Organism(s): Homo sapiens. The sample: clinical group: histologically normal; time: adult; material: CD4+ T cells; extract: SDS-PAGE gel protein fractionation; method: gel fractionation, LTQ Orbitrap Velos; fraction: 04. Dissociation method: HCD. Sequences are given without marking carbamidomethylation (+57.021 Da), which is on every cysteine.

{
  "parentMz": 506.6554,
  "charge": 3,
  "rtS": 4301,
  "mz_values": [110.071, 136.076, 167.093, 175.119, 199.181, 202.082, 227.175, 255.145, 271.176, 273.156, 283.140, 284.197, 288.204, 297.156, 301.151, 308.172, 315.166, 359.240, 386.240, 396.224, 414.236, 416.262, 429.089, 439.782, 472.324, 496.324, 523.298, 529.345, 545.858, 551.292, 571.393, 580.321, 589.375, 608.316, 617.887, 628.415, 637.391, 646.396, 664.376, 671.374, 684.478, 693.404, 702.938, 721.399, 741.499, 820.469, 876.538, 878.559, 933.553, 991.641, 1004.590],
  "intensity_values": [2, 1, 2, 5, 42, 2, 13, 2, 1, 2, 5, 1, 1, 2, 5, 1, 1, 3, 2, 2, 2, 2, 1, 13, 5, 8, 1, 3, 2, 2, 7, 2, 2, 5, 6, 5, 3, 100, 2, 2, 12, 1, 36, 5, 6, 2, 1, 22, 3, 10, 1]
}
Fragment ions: {"y(4)": 416.262, "y(5)": 529.345, "y(6)": 628.415, "y(7)": 741.499, "y(8)": 878.559, "y(8)++": 439.782, "y(9)": 991.641, "y(9)++": 496.324, "y(10)++": 545.858, "y(11)++": 589.375, "y(12)++": 617.887, "y(13)++": 646.396, "y(14)++": 702.938, "b(2)": 227.175, "b(3)": 284.197, "y(13)-H2O++": 637.391, "a(2)": 199.181, "GGS internal": 202.082, "GGSV internal": 301.151, "LGGS internal": 315.166, "imm(H)": 110.071}
Rank 1: ILGGSVLHLVLALRG
Assignment confidence: almost certain, 99%
Calculated monoisotopic mass: 1516.9453 Da | Error: -0.6 ppm | Matched intensity: 77% | Protein match: Ubiquitin-like protein NEDD8 (NEDD8, Q15843) | Position in protein: 61-75 | Protein's organism: Homo sapiens | Residues whose order the peaks leave open: A12-G15